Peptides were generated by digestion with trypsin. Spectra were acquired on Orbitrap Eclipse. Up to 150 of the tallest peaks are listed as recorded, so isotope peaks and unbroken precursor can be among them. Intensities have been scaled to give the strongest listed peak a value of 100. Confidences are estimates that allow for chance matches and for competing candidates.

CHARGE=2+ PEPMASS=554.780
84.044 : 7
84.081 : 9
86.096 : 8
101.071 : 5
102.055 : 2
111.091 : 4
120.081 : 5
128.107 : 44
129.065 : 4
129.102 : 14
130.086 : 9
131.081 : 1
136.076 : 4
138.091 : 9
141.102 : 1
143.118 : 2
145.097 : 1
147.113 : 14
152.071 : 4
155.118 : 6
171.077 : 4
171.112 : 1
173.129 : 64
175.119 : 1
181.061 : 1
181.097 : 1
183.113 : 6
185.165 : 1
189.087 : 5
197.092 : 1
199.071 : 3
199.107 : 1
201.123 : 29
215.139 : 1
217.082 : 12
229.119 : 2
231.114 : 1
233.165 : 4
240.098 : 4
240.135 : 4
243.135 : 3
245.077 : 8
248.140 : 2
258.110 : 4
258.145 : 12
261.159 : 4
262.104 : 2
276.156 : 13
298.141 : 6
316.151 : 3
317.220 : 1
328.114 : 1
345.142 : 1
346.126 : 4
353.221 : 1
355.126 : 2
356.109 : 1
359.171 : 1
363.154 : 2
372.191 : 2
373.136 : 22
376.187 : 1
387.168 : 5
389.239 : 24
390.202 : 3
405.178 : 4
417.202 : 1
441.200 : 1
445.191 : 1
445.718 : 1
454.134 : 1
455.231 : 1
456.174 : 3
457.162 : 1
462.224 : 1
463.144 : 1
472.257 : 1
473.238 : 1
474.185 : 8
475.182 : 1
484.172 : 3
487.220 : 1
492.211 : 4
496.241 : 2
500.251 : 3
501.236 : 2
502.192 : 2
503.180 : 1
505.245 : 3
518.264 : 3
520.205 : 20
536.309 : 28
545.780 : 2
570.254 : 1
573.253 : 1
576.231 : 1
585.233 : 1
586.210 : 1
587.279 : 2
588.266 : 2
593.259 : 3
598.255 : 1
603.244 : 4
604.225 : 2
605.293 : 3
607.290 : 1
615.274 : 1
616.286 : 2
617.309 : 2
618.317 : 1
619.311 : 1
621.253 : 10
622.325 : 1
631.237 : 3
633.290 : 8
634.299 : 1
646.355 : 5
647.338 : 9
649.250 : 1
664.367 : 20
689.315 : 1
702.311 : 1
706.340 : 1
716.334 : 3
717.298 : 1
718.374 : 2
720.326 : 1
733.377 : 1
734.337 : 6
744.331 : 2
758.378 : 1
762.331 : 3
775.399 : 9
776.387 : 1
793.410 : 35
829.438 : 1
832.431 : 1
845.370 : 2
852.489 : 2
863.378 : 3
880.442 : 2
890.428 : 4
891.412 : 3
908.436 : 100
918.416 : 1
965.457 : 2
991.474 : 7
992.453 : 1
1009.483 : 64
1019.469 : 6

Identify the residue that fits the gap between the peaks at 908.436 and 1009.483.
Observed difference: 101.047. Matching residue: threonine (T). Residue mass: 101.048.

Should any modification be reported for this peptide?
No modification to report.

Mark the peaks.
84.044 is imm E-18; 84.081 is imm K-17; 86.096 is imm L/I; 101.071 is imm Q; 102.055 is imm E; 120.081 is imm F; 129.102 is y1-18; 130.086 is y1-17; 147.113 is y1; 173.129 is a2; 183.113 is b2-18; 189.087 is internal-TD-28; 199.071 is internal-TD-18; 201.123 is b2; 215.139 is internal-LE-28; 217.082 is internal-TD; 233.165 is internal-FL-28; 240.098 is internal-EQ-18; 243.135 is internal-LE; 245.077 is internal-DE; 258.110 is internal-EQ; 258.145 is y2-18; 261.159 is internal-FL; 276.156 is y2; 298.141 is b3-18; 316.151 is b3; 328.114 is internal-TDE-18; 346.126 is internal-TDE; 355.126 is internal-DEQ-18; 372.191 is internal-FLE-18; 373.136 is internal-DEQ; 387.168 is internal-EQF-18; 389.239 is y3; 390.202 is internal-FLE; 405.178 is internal-EQF; 417.202 is a4; 445.191 is b4; 445.718 is y7-18^2; 474.185 is internal-TDEQ; 496.241 is y8-18^2; 505.245 is y8^2; 518.264 is internal-EQFL; 520.205 is internal-DEQF; 536.309 is y4; 545.780 is parent-18^2; 573.253 is b5; 646.355 is y5-18; 647.338 is y5-17; 664.367 is y5; 702.311 is b6-18; 720.326 is b6; 775.399 is y6-18; 776.387 is y6-17; 793.410 is y6; 890.428 is y7-18; 891.412 is y7-17; 908.436 is y7; 991.474 is y8-18; 992.453 is y8-17; 1009.483 is y8

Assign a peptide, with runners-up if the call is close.
VTDEQFLEK (firm)

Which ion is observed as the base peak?
m/z 908.436 represents y7, namely the last 7 residues (DEQFLEK), charge 1+.

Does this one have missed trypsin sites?
None were missed.

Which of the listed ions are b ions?
b2, b3, b4, b5 and b6.